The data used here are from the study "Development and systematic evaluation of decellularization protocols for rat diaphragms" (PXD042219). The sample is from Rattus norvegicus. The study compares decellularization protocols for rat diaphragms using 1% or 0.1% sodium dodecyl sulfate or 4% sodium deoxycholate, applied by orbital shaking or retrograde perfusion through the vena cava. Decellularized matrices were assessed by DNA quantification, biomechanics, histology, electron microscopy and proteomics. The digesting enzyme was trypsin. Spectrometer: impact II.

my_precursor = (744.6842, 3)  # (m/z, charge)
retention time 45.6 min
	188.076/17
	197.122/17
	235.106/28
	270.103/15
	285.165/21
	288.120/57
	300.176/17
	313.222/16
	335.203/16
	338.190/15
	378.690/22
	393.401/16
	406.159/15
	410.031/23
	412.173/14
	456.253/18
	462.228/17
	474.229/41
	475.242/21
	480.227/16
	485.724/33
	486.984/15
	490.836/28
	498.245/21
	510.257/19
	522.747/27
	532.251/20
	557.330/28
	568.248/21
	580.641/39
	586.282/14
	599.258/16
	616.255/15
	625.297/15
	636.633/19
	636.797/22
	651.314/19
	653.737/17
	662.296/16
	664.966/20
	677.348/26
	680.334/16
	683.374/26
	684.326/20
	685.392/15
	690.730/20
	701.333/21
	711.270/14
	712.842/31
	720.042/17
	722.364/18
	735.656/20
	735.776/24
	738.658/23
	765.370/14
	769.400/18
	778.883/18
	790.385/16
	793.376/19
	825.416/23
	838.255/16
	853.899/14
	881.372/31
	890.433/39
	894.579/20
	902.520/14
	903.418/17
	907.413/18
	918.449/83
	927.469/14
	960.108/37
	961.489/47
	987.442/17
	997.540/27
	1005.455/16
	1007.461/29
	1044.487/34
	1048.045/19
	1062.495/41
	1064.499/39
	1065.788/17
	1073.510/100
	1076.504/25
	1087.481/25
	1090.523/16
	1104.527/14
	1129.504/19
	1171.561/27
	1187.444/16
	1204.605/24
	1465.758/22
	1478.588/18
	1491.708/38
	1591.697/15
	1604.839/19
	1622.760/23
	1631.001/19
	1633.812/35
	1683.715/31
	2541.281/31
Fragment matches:
y4: 474.229
b7-H2O: 532.251
y6: 662.296
y16(2+): 793.376
y8: 903.418
b11: 918.449
b12-H2O: 987.442
b12: 1005.455
b13-H2O: 1044.487
b13: 1062.495
y10: 1073.510
Peptide candidates:
- GPAGPP[Oxidation]GPP[Oxidation]GTSGPP[Oxidation]GLQGMP[Oxidation]GER [doubtful]